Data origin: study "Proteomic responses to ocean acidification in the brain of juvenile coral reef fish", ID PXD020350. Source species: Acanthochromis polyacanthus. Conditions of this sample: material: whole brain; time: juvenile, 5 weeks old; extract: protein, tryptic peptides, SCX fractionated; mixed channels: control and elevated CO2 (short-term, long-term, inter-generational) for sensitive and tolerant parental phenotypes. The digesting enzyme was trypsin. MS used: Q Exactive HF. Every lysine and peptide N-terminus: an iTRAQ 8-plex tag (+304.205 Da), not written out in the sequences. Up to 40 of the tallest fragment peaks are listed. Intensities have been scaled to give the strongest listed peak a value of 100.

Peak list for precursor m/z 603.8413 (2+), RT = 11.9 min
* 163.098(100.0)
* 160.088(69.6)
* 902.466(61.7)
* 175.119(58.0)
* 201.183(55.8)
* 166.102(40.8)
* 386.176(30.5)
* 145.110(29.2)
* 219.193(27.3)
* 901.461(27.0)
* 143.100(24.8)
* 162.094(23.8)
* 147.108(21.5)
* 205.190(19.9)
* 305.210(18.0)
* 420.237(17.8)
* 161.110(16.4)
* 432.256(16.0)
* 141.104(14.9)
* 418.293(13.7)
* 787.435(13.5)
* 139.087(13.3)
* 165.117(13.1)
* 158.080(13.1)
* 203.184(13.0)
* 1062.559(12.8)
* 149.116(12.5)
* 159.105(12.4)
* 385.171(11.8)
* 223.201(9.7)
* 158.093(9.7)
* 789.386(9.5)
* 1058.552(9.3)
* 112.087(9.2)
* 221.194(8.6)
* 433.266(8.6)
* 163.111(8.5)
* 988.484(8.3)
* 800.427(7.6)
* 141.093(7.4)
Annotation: y1 at 175.12, y7 at 787.44, b1 at 420.24, y1-NH3 at 158.09, immonium R-NH3 at 112.09, whole tag at 305.21
Top hit: DQIVSQGR 90%
Mods: only the fixed ones
Elemental formula: C43[13C]7H87N16[15N]O17
Error: +0.8 ppm
Bonds covered: 2 of 7
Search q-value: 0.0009
Order not shown by the fragments: Q2-G7